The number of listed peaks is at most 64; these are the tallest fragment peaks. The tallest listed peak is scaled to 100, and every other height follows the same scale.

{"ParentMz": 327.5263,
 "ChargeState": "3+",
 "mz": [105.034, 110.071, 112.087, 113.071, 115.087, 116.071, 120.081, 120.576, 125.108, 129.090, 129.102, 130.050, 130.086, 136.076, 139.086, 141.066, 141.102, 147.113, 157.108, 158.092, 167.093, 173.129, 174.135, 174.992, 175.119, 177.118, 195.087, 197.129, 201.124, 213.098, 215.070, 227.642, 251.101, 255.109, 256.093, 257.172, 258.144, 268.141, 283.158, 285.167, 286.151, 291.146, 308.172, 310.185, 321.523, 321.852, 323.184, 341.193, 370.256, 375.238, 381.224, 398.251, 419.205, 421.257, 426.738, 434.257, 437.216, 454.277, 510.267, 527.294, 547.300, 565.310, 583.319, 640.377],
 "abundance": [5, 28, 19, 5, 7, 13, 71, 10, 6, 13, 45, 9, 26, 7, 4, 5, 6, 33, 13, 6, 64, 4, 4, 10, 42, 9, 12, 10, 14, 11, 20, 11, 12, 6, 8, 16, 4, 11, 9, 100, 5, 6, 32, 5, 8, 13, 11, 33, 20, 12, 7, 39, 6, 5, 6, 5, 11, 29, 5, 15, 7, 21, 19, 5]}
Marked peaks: 110.071 immonium H, 112.087 immonium R-NH3, 129.102 y1-H2O, 130.086 y1-NH3, 147.113 y1, 227.642 y3(2+), 257.172 a2, 268.141 b2-NH3, 283.158 y4-H2O(2+), 285.167 b2, 308.172 LH(+57.02) internal, 321.523 p-H2O(3+), 321.852 p-NH3(3+), 323.184 y2-H2O, 341.193 y2, 370.256 a3, 381.224 b3-NH3, 398.251 b3, 419.205 ELH(+57.02)-H2O internal, 437.216 ELH(+57.02) internal, 454.277 y3, 510.267 b4-NH3, 527.294 b4, 565.310 y4-H2O, 583.319 y4, 640.377 b5
Leading candidate: RQLELH(+57.02)K 0.90
Modifications: carbamidomethylation on H6
Formula: C42H73N15O12
Precursor mass error: +0.8 ppm
Intensity explained: 56%
Bonds covered: 5 of 6
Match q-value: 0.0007
Organism: Homo sapiens
Precursor neutral mass: 979.557 Da

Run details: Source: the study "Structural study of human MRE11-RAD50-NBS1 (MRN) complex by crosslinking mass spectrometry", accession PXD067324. Source species: Homo sapiens. Peptides were produced with trypsin as the protease. MS instrument: Orbitrap Exploris 480. Note that fragments of known charge are reported as if singly charged.